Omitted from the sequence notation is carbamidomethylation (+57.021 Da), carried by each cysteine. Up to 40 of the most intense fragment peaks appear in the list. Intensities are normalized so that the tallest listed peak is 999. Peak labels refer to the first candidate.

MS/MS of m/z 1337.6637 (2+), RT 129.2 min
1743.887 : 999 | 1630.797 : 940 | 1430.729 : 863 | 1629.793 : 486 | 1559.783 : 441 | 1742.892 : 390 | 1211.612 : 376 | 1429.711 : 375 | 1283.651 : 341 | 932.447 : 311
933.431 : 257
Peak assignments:
mz,ion
1211.61,y11+
1429.71,y13+ +FA
1629.79,y15+ +AE
1742.89,y16+ +L
932.45,b9+
1630.80,y15+ isotope
Possible sequences:
1. ALGMTSEEILAEFAGYTSIEETLAK (low)

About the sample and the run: Taxonomy: Microbacterium sp. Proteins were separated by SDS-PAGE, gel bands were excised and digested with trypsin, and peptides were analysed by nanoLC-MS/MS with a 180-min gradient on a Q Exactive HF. The sample: strain: HG3. Proteins were subjected to digestion with trypsin. The spectra were recorded on Q Exactive HF.